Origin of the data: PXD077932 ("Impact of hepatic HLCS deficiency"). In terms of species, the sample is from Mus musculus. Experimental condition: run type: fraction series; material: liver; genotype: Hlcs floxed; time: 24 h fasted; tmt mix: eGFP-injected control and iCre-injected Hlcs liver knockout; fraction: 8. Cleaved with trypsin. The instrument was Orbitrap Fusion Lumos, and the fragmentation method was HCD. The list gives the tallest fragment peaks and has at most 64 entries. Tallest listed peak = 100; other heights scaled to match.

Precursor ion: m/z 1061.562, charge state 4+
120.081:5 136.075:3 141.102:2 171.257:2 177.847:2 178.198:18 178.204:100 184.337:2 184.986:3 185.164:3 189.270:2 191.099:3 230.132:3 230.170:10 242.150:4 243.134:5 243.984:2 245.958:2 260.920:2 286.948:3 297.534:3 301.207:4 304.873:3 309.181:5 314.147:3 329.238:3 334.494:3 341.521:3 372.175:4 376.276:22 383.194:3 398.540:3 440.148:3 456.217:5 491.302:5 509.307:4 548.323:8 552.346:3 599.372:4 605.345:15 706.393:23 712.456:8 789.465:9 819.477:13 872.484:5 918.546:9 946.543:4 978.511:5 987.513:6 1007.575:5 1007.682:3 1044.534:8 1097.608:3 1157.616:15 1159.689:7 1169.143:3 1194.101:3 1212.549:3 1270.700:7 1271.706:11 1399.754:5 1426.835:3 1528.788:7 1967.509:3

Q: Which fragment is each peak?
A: 120.081 imm F; 230.170 whole tag; 242.150 int. GAI; 301.207 b1; 314.147 int. NQA; 372.175 int. IEE; 376.276 y1; 383.194 int. DPAV; 491.302 y2; 509.307 int. PAVGAI; 548.323 y3; 599.372 b4; 605.345 y4; 706.393 y5; 712.456 b5; 819.477 y6; 872.484 b6; 918.546 y7; 987.513 b7; 1044.534 b8; 1157.616 b9; 1159.689 y10; 1270.700 b10; 1399.754 b11; 1426.835 y13; 1528.788 b12

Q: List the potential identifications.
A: [TMT6plex]-ALNALC[Carbamidomethyl]N[Deamidated]GLIEELNQALETFEQDPAVGAIVLTGGDK[TMT6plex]
Conf.: very high